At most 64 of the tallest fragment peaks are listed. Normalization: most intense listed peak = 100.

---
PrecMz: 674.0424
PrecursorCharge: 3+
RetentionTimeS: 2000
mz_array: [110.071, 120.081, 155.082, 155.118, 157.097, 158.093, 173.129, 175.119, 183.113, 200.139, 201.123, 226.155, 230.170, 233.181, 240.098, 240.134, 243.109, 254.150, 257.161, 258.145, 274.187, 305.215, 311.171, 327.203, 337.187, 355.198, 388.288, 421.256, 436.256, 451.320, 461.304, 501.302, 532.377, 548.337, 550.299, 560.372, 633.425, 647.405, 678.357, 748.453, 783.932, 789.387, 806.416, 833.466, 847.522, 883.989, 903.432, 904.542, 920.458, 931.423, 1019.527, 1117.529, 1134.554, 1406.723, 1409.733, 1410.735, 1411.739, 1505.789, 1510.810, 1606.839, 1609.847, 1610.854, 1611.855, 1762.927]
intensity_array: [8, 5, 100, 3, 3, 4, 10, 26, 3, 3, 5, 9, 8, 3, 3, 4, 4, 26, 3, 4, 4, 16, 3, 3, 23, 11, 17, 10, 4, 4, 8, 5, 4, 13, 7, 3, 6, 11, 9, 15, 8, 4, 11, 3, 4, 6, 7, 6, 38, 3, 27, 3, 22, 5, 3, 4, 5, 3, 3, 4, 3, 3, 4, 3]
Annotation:
ion	m/z
Imm-F	120.08
b2	155.08
int GV	157.10
y1-17	158.09
int VT-28	173.13
y1	175.12
int VT-18	183.11
int VT	201.12
a3	226.16
int GVT-18	240.13
int NQ	243.11
b3	254.15
y2-17	257.16
int GVT	258.15
y2	274.19
whole tag	305.22
a4	327.20
b4-18	337.19
b4	355.20
y3	421.26
b5-18	436.26
b7^2	501.30
int VK[+304.2071]	532.38
int K[+304.2071]D	548.34
y4	550.30
int TVK[+304.2071]	633.43
int VK[+304.2071]D	647.41
y5	678.36
int TVK[+304.2071]D	748.45
y10^2	783.93
y6-17	789.39
y6	806.42
y11^2	833.47
y12^2	883.99
y7-17	903.43
y7	920.46
y8	1019.53
y9-17	1117.53
y9	1134.55
Proposed peptide: PGVTVK[+304.2071]DVNQQEFVR
Assignment confidence: very high
Mods: a TMTpro tag on K6
Share of listed intensity explained: 80%
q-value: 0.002
Taxon: Homo sapiens
Measured neutral mass: 2019.105 Da
Order not fixed by the main ion series: P1-G2

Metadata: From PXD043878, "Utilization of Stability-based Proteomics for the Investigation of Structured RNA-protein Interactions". The sample material stems from Homo sapiens. Digested with trypsin. Fragmentation was carried out by HCD, with Orbitrap Exploris 480 as the instrument.